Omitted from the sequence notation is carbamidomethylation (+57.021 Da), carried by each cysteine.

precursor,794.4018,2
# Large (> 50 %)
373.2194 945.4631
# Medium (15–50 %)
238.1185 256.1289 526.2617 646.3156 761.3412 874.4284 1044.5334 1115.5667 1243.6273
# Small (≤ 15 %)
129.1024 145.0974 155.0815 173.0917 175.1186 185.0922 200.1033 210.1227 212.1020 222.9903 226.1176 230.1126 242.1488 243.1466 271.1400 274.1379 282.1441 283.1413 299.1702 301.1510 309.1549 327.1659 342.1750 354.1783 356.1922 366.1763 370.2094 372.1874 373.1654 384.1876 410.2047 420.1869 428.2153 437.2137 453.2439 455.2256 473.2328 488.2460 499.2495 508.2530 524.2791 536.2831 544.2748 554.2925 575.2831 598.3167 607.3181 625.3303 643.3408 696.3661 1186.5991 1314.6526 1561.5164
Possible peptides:
- ATTAGAAVALDASDPTR: 0.99
PTMs: none
Chemical formula: C65H110N20O26
Intensity explained: 79%
Bonds covered: 14 of 16
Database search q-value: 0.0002
Taxon: Verticillium dahliae
Measured neutral mass: 1586.789 Da
Residues the ladder does not order: A1-T2, P15-T16
Explained peaks: 145.0974 (a2); 155.0815 (b2-18); 173.0917 (b2); 175.1186 (y1); 200.1033 (int. AGA); 212.1020 (int. TAG-18); 230.1126 (int. TAG); 242.1488 (int. AAV); 256.1289 (b3-18); 271.1400 (int. AGAA); 274.1379 (b3); 299.1702 (int. GAAV); 301.1510 (int. TAGA); 327.1659 (b4-18); 356.1922 (y3-17); 373.2194 (y3); 384.1876 (b5-18); 455.2256 (b6-18); 473.2328 (b6); 488.2460 (y4); 526.2617 (b7-18); 544.2748 (b7); 575.2831 (y5); 625.3303 (b8-18); 643.3408 (b8); 646.3156 (y6); 696.3661 (b9-18); 761.3412 (y7); 874.4284 (y8); 945.4631 (y9); 1044.5334 (y10); 1115.5667 (y11); 1186.5991 (y12); 1243.6273 (y13); 1314.6526 (y14)

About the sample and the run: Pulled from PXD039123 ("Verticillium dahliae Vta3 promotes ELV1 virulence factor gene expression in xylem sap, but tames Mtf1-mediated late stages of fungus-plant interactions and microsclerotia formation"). Sample species: Verticillium dahliae JR2. Sample conditions: strain: JR2; material: mycelium; medium: potato dextrose medium; time: 5 days growth; extract: GFP-Trap pull-down eluate. Protease for the digest: trypsin. Spectra were acquired on Q Exactive HF. Processing: isotope clusters collapsed and converted to charge 1; other peaks left as measured.